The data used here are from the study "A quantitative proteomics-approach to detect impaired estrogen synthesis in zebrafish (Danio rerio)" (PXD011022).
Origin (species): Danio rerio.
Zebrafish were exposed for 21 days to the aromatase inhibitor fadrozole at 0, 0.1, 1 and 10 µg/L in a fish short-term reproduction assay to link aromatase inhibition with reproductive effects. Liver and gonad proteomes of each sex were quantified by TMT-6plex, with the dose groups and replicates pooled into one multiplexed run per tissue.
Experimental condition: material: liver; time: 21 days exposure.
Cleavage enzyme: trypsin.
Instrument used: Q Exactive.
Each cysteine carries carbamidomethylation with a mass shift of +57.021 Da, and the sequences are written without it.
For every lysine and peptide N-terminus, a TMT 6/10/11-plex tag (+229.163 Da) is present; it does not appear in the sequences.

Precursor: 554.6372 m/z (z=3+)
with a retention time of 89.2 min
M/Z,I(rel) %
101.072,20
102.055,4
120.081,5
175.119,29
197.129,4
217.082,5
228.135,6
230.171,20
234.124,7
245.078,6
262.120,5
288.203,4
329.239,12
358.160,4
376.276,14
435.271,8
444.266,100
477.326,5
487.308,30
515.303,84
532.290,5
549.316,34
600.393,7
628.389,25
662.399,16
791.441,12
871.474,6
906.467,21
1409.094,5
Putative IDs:
  VDALQDEINFLR 0.99
Modifications: only the fixed ones
Elemental formula: C71[13C]4H121N18[15N]O23
Calculated mass: 1660.8987 Da
Intensity explained: 94%
Bonds covered: 11 of 11
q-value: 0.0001
Protein: Keratin 4 (krt4, F1QK60)
Position in protein: 237-248
Organism: Danio rerio
Precursor neutral mass: 1660.890 Da
Order not shown by the fragments: none
Annotated peaks: 101.072 imm. Q, 102.055 imm. E, 120.081 imm. F, 175.119 y1, 217.082 internal DE-CO, 228.135 internal IN, 230.171 tag ion, 234.124 internal NF-CO, 245.078 internal DE, 262.120 internal NF, 288.203 y2, 329.239 b1, 358.160 internal DEI, 435.271 y3, 444.266 b2, 487.308 a3, 515.303 b3, 532.290 y4-NH3, 549.316 y4, 600.393 a4, 628.389 b4, 662.399 y5, 791.441 y6, 871.474 b6, 906.467 y7